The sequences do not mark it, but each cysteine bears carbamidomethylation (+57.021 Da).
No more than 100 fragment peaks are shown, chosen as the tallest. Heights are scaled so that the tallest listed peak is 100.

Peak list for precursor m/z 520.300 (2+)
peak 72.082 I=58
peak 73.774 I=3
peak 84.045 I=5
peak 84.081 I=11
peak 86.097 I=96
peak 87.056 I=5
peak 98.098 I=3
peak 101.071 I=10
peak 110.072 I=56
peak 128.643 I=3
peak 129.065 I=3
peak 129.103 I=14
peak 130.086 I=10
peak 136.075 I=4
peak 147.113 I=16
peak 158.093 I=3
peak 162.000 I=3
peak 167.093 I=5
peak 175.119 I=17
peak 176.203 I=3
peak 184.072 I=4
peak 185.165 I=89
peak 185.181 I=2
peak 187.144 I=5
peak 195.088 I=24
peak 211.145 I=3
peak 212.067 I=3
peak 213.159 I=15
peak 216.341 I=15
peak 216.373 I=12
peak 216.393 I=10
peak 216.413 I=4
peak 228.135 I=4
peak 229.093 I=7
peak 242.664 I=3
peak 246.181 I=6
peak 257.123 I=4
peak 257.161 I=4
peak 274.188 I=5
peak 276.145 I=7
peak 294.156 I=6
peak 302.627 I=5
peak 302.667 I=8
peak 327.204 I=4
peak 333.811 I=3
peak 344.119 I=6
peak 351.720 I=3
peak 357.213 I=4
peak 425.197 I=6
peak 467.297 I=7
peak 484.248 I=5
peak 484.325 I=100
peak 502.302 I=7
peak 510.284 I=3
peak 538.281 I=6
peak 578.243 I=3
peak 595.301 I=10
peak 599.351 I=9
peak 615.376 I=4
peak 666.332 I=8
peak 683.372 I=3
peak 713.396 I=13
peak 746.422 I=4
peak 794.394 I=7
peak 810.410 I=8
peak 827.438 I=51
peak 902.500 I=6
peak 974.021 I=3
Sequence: VINNDPIVR 99%
Modified residues: none
Elemental formula: C45H78N14O14
Intensity explained: 59%
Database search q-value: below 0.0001
Residues the ladder does not order: V1-I2, P6-I7
Ion assignments:
- y1 +R, 175.12
- y2 +V, 274.19
- y4 +PI, 484.33
- y4++, 242.66
- y5 +D, 599.35
- y6 +N, 713.40
- y7 +N, 827.44
- b2 +VI, 213.16
- b3 +N, 327.20
- y1-NH3, 158.09
- y2-NH3, 257.16
- y4-NH3, 467.30
- y7-NH3, 810.41
- a2, 185.17
- internal PI, 211.15
- internal IN, 228.14
- internal NN, 229.09
- internal NND, 344.12
- V immonium, 72.08
- L/I immonium, 86.10
- N immonium, 87.06
Probably co-isolated: HGVMIGAQVK, 2+, precursor 520.29. Ions: y1 147.11, b2 195.09, y2 246.18, b3 294.16, b4 425.20, y5 502.30, b5 538.28, b6 595.30, y7 746.42, b8 794.39

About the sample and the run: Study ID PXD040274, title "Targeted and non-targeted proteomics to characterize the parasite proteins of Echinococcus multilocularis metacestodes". Taxonomy: Echinococcus multilocularis. Sample details: material: metacestode vesicle tissue; method: nanoLC C18, Q Exactive, data-dependent label-free. Protease used: trypsin. Ion dissociation was performed by HCD.